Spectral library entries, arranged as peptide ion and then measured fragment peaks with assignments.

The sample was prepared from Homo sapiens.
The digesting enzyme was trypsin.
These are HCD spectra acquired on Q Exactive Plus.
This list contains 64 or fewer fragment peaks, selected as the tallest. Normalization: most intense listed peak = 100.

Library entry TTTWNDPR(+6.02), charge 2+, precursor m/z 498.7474
<peaks>
mz:112.076 int:2
mz:119.082 int:3
mz:129.066 int:3
mz:129.103 int:3
mz:130.086 int:17
mz:133.128 int:8
mz:134.112 int:3
mz:136.076 int:22
mz:137.117 int:3
mz:147.113 int:2
mz:151.138 int:10
mz:157.097 int:7
mz:159.092 int:5 = Imm-W
mz:165.015 int:11
mz:173.093 int:3
mz:175.108 int:19 = a2+
mz:181.140 int:8 = y1+
mz:185.092 int:11 = b2-H2O+
mz:187.144 int:20
mz:192.102 int:5
mz:193.098 int:4
mz:195.077 int:3
mz:199.069 int:2
mz:203.103 int:10 = b2+
mz:210.037 int:4
mz:215.139 int:4
mz:219.113 int:3
mz:230.115 int:2
mz:237.072 int:3
mz:237.124 int:72
mz:260.140 int:5
mz:261.166 int:4 = y2-NH3+
mz:263.139 int:6
mz:264.222 int:13
mz:265.119 int:2
mz:276.065 int:3
mz:277.189 int:4
mz:278.192 int:100 = y2+
mz:286.139 int:5 = b3-H2O+
mz:288.134 int:5
mz:330.167 int:4
mz:339.131 int:3
mz:353.041 int:5
mz:356.074 int:3
mz:377.058 int:3
mz:379.250 int:4
mz:385.137 int:3
mz:468.068 int:23
mz:470.066 int:4
mz:507.263 int:7 = y4+
mz:539.278 int:9
mz:553.157 int:2
mz:568.315 int:6
mz:581.151 int:3
mz:608.299 int:2
mz:631.130 int:2
mz:642.290 int:3
mz:667.380 int:5
mz:693.341 int:11 = y5+
mz:731.282 int:35
mz:782.410 int:15
mz:794.389 int:20 = y6+
mz:894.342 int:8
mz:895.360 int:4
</peaks>
Est. probability: 99%

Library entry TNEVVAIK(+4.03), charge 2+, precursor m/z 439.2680
<peaks>
mz:101.071 int:16
mz:102.055 int:20 = Imm-E
mz:113.035 int:10
mz:116.071 int:18
mz:119.082 int:9
mz:120.081 int:36
mz:129.066 int:29
mz:129.102 int:24
mz:133.128 int:26 = y1-H2O+
mz:134.111 int:19 = y1-NH3+
mz:140.071 int:27
mz:145.097 int:13
mz:147.113 int:14
mz:151.138 int:56 = y1+
mz:168.065 int:16
mz:171.076 int:23
mz:171.113 int:9
mz:173.092 int:10
mz:173.129 int:14
mz:181.061 int:12
mz:185.092 int:19
mz:186.123 int:8
mz:188.104 int:7 = a2+
mz:189.066 int:55
mz:198.087 int:8 = b2-H2O+
mz:199.072 int:19 = b2-NH3+
mz:201.124 int:27
mz:203.103 int:100
mz:204.134 int:56
mz:216.098 int:48 = b2+
mz:229.118 int:18
mz:231.097 int:32
mz:233.165 int:11
mz:244.094 int:13
mz:252.181 int:8
mz:264.222 int:30 = y2+
mz:270.183 int:12 = internal-VVA
mz:284.139 int:9
mz:302.150 int:32
mz:319.161 int:51
mz:328.113 int:13 = b3-NH3+
mz:328.187 int:10 = internal-EVV
mz:330.146 int:10
mz:335.259 int:47 = y3+
mz:343.164 int:9 = internal-NEV
mz:345.142 int:12 = b3+
mz:381.173 int:23
mz:399.187 int:22
mz:399.235 int:11
mz:427.171 int:9
mz:432.247 int:33
mz:434.329 int:67 = y4+
mz:445.169 int:19
mz:513.262 int:8
mz:533.396 int:32 = y5+
mz:618.312 int:11
mz:630.287 int:11
mz:648.298 int:63
mz:662.438 int:43 = y6+
mz:706.376 int:12
mz:759.459 int:11 = y7-NH3+
mz:765.370 int:8
mz:776.483 int:20 = y7+
mz:777.342 int:10
</peaks>
Est. probability: 99%

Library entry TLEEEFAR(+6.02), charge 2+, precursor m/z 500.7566
<peaks>
mz:115.050 int:26
mz:120.081 int:12 = Imm-F
mz:136.076 int:8
mz:142.123 int:2
mz:143.118 int:21
mz:159.077 int:5
mz:161.092 int:2
mz:171.113 int:10
mz:173.093 int:3
mz:173.128 int:6
mz:177.087 int:25
mz:181.139 int:9 = y1+
mz:185.128 int:3
mz:186.124 int:5
mz:187.144 int:100 = a2+
mz:189.087 int:6
mz:201.123 int:12
mz:214.118 int:13
mz:215.140 int:18 = b2+
mz:237.123 int:4
mz:241.082 int:3 = internal-EE-H2O
mz:243.135 int:2 = internal-LE
mz:247.171 int:2
mz:252.177 int:4 = y2+
mz:259.094 int:2 = internal-EE
mz:265.117 int:5
mz:275.167 int:7
mz:278.137 int:3
mz:300.193 int:9
mz:313.181 int:3
mz:348.219 int:11
mz:353.218 int:2
mz:367.233 int:3
mz:370.127 int:2
mz:371.229 int:11
mz:379.162 int:2
mz:382.227 int:2
mz:388.140 int:2
mz:399.246 int:9 = y3+
mz:410.235 int:6
mz:423.189 int:2
mz:438.230 int:2
mz:447.283 int:3
mz:450.745 int:2
mz:493.275 int:3
mz:511.282 int:18
mz:521.266 int:2
mz:528.288 int:12 = y4+
mz:594.320 int:4
mz:598.317 int:3
mz:610.351 int:3
mz:612.330 int:6
mz:657.331 int:21 = y5+
mz:681.357 int:3
mz:687.366 int:3
mz:688.392 int:3
mz:699.364 int:4
mz:768.362 int:10 = y6-H2O+
mz:770.391 int:3
mz:786.374 int:68 = y6+
mz:788.394 int:11
mz:803.430 int:3
mz:899.457 int:3 = y7+
mz:900.468 int:4 = y7+ isotope
</peaks>
Est. probability: 99%